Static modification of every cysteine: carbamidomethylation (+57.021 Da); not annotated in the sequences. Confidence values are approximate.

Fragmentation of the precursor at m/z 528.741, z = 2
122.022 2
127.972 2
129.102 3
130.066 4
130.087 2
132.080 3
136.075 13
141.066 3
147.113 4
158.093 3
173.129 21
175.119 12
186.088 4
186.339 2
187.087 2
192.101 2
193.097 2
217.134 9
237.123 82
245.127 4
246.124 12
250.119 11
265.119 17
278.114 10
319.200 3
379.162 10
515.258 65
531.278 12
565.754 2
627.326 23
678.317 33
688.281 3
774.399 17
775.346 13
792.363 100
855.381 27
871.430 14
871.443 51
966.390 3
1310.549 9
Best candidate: TYNYPQDR
Certainty: high, 95%
Other contenders: n/a
Molecular formula: C46H65N13O16
Matched intensity: 58%
Cleavages seen: 4 of 7
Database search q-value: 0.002
Matched peaks: 792.363 is y6; 237.123 is a2; 515.258 is y4; 678.317 is y5; 265.119 is b2; 136.075 is immonium Y; 175.119 is y1; 250.119 is internal-YN-CO; 379.162 is b3; 278.114 is internal-YN; 158.093 is y1-NH3

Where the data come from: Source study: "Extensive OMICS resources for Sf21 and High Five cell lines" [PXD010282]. Species in the dataset: Spodoptera frugiperda and Trichoplusia ni. The sample: strain: High Five; material: cells; extract: tryptic peptides, high pH reversed-phase prefractionated; method: MaxQuant Andromeda peak list, HCD FTMS. Enzyme: trypsin. These are deconvoluted peaks, so an ion of higher charge, the precursor included, can appear at its 1+ m/z.